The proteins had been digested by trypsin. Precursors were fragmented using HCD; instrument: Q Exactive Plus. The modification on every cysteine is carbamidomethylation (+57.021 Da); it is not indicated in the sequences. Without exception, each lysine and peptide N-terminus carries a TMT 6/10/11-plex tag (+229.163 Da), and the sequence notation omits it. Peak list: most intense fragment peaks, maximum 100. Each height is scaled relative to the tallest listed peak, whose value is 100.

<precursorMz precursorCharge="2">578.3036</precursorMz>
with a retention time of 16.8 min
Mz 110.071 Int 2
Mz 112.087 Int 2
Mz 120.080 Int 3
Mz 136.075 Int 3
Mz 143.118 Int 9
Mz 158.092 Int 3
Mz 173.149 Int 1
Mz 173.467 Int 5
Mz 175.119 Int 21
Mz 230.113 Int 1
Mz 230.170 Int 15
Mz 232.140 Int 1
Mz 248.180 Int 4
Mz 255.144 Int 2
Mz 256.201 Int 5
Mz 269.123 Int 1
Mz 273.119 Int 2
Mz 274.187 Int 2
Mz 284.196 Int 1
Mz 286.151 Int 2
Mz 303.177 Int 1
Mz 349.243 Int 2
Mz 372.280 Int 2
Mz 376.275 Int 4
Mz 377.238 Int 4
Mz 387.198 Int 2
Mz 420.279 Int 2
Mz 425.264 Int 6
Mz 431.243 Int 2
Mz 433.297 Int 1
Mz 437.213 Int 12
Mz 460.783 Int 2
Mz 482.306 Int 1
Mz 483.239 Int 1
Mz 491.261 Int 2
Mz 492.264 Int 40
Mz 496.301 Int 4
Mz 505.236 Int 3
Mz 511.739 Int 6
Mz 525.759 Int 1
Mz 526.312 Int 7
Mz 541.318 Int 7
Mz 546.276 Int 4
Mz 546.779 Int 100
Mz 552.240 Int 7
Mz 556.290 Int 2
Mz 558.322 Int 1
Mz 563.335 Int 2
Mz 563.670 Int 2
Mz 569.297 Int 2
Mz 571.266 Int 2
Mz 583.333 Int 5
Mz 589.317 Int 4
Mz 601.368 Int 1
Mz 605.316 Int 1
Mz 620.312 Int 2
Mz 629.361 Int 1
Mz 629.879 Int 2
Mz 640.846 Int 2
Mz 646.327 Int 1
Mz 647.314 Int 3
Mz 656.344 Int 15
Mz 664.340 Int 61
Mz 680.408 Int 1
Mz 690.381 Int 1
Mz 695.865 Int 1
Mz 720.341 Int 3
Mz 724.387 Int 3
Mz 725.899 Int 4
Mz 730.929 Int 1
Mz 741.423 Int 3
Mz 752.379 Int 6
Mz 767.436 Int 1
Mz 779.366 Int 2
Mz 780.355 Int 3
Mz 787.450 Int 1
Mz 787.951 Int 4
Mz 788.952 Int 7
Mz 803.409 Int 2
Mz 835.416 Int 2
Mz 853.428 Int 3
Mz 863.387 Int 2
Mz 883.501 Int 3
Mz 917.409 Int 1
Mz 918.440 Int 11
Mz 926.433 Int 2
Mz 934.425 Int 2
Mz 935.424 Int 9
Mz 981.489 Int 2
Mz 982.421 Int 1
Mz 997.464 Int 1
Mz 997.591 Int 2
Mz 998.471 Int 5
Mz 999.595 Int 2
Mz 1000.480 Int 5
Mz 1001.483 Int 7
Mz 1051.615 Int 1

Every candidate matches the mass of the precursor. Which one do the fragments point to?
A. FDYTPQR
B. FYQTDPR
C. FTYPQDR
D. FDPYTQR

Best fit: D
Ion matches (b and y): 8 for A, 5 for B, 4 for C and 10 for D.

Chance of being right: 0.99
Fragment assignments: y1 175.119 | y2 303.177 | y5 664.340 | y6 779.366 | b1 377.238 | b2 492.264 | b3 589.317 | b4 752.379 | b5 853.428 | b6 981.489 | y1-17 158.092 | y2-17 286.151 | y3-17 387.198 | y5-18 646.327 | y5-17 647.314 | b5-18 835.416 | a1 349.243 | a4 724.387 | parent-18^2+ 569.297 | immonium R-17 112.087 | immonium F 120.080 | immonium Y 136.075 | whole tag 230.170